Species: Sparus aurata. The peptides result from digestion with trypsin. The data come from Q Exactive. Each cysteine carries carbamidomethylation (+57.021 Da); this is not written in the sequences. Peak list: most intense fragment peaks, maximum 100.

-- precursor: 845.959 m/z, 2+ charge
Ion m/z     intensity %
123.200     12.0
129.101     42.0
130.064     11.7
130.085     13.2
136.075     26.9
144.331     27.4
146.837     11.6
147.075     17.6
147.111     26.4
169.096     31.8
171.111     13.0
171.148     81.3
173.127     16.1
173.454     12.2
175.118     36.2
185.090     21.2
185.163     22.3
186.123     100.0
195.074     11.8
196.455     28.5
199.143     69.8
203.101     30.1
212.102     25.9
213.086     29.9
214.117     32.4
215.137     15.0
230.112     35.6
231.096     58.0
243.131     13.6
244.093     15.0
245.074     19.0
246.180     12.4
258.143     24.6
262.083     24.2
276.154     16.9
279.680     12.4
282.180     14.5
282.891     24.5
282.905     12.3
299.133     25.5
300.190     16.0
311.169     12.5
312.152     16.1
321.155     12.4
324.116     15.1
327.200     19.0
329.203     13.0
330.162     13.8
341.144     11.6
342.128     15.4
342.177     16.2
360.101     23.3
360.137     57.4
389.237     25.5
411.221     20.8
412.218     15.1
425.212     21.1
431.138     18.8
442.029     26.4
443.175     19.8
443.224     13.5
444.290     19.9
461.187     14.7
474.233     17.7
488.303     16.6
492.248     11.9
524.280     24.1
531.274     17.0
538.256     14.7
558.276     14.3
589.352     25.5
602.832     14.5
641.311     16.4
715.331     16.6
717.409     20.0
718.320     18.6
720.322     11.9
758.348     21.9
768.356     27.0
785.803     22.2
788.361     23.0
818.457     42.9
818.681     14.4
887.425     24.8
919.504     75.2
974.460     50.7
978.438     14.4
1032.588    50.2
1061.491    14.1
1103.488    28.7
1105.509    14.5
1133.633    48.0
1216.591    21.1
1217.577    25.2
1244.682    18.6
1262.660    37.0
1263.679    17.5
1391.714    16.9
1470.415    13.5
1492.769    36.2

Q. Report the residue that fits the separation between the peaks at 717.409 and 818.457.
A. That is a gap of 101.048, so it matches threonine (T) (residue mass 101.048).

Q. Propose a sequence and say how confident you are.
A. VVTEETLTTQTVIEK
Reliability: confident

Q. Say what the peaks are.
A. 147.11 -> y1; 276.15 -> y2; 389.24 -> y3; 488.30 -> y4; 589.35 -> y5; 717.41 -> y6; 818.46 -> y7; 919.50 -> y8; 1032.59 -> y9; 1133.63 -> y10; 1391.71 -> y12; 1492.77 -> y13; 199.14 -> b2; 300.19 -> b3; 558.28 -> b5; 129.10 -> y1-H2O; 130.09 -> y1-NH3; 258.14 -> y2-H2O; 282.18 -> b3-H2O; 411.22 -> b4-H2O; 641.31 -> b6-H2O; 171.15 -> a2; 312.15 -> int. VTE-H2O; 330.16 -> int. VTE; 342.13 -> int. TEE-H2O; 360.14 -> int. TEE; 461.19 -> int. TEET

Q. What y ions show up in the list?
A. y1, y2, y3, y4, y5, y6, y7, y8, y9, y10, y12 and y13.